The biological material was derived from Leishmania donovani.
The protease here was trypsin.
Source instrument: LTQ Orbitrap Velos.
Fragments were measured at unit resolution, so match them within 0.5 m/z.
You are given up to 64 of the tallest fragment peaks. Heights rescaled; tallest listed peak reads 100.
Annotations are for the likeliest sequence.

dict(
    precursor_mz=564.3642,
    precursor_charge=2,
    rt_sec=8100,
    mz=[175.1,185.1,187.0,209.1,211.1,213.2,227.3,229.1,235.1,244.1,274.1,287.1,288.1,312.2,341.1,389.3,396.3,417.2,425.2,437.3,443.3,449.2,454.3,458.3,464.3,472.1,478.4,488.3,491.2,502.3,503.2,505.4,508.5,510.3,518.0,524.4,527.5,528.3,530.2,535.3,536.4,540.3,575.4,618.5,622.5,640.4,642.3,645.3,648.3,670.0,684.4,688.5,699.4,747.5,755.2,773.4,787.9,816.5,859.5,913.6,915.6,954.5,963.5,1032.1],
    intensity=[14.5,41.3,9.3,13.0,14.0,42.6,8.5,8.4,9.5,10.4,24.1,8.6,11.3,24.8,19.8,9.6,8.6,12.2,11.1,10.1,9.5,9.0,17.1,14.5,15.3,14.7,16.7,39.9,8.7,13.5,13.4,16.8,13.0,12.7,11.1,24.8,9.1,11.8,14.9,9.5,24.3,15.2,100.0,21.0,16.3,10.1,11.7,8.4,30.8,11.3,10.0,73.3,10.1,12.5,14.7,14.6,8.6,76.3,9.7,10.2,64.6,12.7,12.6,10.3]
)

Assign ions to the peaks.
175.1 [y1 +R]; 274.1 [y2 +V]; 488.3 [y4 +TL]; 575.4 [y5 +S]; 288.1 [y5++]; 688.5 [y6 +I]; 816.5 [y7 +Q]; 915.6 [y8 +V]; 458.3 [y8++]; 213.2 [b2 +VL]; 312.2 [b3 +V]; 640.4 [b6 +QIS]; 535.3 [b5-H2O]; 536.4 [b5-NH3]; 622.5 [b6-H2O]; 185.1 [a2]

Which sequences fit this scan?
VLVQISTLVR (confidence 99%)

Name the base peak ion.
Identity of m/z 575.4: y5 - the last 5 residues (STLVR), charge 1+.